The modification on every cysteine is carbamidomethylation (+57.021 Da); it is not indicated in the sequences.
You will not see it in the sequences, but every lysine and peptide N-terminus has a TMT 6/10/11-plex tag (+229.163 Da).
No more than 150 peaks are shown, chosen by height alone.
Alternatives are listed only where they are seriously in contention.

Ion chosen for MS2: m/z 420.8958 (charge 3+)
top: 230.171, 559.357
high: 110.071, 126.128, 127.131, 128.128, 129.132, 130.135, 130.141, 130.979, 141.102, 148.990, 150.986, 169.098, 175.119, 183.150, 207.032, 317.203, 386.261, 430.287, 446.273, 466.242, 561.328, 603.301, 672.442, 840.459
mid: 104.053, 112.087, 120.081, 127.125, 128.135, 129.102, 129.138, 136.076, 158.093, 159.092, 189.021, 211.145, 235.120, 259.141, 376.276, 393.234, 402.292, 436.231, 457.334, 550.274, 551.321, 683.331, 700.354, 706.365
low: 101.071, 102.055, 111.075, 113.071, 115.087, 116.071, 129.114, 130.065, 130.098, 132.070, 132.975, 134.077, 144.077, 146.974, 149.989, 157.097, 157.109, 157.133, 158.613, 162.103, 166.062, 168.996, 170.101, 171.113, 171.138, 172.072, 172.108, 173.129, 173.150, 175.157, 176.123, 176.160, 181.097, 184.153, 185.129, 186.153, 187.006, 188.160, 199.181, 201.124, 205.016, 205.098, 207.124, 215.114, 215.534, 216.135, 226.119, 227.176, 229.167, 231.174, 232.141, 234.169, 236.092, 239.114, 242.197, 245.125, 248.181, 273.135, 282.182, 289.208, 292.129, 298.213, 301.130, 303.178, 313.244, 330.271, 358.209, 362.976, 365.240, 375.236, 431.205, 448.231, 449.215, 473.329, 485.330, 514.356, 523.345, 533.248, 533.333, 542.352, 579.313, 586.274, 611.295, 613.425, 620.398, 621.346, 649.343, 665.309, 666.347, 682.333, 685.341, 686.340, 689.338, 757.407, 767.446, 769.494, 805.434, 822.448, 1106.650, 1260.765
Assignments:
230.171,tag ion
175.119,y1+
430.287,b2+
128.128,reporter
129.132,reporter
130.141,reporter
127.131,reporter
317.203,b1+
110.071,imm(H)
561.328,b3+
126.128,reporter
466.242,y3+
603.301,y4+
130.135,reporter
129.138,reporter
127.125,reporter
128.135,reporter
700.354,y5+
136.076,imm(Y)
104.053,imm(M)
158.093,y1-NH3+
402.292,a2+
683.331,y5-NH3+
112.087,imm(R-NH3)
533.333,a3+
303.178,y2+
289.208,a1+
448.231,y3-H2O+
231.174,tag ion iso1
449.215,y3-NH3+
586.274,y4-NH3+
176.123,y1+ iso1
157.109,y1-H2O+
111.075,imm(H) iso1
101.071,imm(Q)
129.114,imm(R)
Ranked matches:
1. SLMPHYQR, high, 99%
Elemental formula: C53[13C]4H90N15[15N]O14S; Share of listed intensity explained: 44%; Bonds covered: 7 of 7; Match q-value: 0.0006; Source protein: Zinc finger protein 462 (ZNF462, Q96JM2); Neutral mass: 1259.666 Da

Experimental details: The analysed material came from Homo sapiens. The sample: strain: iPSC line with NKX2-1 GFP and SFTPC tdTomato reporters; material: iPSC-derived alveolar epithelial type 2 cells; genotype: doxycycline-inducible KRAS G12D in AAVS1; extract: whole proteome; tmt mix: doxycycline vs vehicle. Digestion enzyme: trypsin. Instrument of acquisition: Q Exactive HF-X. Where isotope peaks gave a fragment's charge, it was converted to its singly charged m/z.